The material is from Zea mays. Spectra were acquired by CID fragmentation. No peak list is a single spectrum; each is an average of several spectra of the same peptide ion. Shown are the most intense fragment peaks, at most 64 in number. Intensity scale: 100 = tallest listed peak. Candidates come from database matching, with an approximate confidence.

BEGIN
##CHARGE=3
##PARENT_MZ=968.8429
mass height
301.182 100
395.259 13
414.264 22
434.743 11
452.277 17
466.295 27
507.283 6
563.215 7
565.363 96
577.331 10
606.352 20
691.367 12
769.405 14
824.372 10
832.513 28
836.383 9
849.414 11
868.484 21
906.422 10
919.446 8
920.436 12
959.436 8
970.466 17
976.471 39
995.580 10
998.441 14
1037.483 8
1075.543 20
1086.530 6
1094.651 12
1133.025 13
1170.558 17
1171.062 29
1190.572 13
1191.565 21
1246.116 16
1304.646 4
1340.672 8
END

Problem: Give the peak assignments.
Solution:
y(3)+: 301.182
y(4)+: 414.264
y(5)+: 577.331
y(6)+: 691.367
y(8)+: 919.446
y(9)+: 976.471
y(10)+: 1075.543
y(11)+: 1190.572
y(20)++: 1086.530
y(22)++: 1170.558
b(4)+: 395.259
b(5)+: 466.295
b(6)+: 565.363
b(9)+: 832.513
b(10)+: 995.580
b(11)+: 1094.651
y(9)-NH3+: 959.436
internal PAAVPA: 507.283
y(22)++ iso1: 1171.062

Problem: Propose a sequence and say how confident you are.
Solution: LLPAAVPAVYVFGDSTLDVGNNNYLPGK [99%]

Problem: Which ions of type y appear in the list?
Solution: y3, y4, y5, y6, y8, y9, y10, y11, y20 and y22.

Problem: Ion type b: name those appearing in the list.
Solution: b4, b5, b6, b9, b10 and b11.